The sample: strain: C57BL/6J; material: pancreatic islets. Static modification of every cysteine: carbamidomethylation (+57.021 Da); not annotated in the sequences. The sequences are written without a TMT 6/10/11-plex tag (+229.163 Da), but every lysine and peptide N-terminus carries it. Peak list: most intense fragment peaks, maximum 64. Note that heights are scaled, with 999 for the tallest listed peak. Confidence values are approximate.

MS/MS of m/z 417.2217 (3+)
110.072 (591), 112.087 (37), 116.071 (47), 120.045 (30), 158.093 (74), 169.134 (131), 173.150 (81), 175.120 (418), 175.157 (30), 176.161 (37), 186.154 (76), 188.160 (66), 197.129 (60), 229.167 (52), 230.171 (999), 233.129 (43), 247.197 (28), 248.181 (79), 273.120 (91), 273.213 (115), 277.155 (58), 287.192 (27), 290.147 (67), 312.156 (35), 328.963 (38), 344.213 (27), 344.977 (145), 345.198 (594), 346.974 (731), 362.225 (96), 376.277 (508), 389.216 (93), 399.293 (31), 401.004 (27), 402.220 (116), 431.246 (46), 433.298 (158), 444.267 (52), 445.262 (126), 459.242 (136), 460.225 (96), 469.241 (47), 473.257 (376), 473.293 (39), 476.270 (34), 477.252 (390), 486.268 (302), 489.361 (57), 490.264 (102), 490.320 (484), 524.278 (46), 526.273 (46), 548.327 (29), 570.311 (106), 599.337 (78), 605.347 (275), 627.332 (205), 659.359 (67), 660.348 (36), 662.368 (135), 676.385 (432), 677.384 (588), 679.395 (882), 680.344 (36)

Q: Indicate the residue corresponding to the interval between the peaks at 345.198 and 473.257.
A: The two peaks differ by 128.059; this matches glutamine (Q), residue mass 128.059.

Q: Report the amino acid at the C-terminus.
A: Arginine, written R.

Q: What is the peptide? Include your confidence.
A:
1) DQPGHPVN(+0.98)R	very high

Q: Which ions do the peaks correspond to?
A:
  175.120 y1 +R
  290.147 y2 +N(+0.98)
  389.216 y3 +V
  486.268 y4 +P
  680.344 y6 +GH
  345.198 b1 +D
  473.257 b2 +Q
  570.311 b3 +P
  627.332 b4 +G
  158.093 y1-NH3
  273.120 y2-NH3
  469.241 y4-NH3
  445.262 a2
  599.337 a4
  312.156 int(PVN(+0.98))
  110.072 imm. H
  112.087 imm. R-NH3
  230.171 intact tag

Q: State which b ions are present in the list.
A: b1, b2, b3 and b4.

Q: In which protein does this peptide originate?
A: 2-hydroxyacylsphingosine 1-beta-galactosyltransferase (Ugt8, Q64676), residues 435 to 443.

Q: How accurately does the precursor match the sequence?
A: +1.5 ppm, based on a calculated m/z of 417.2211.

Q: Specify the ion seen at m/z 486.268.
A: The annotation at m/z 486.268 is y4, which stands for the last 4 residues (PVNR), charge 1+.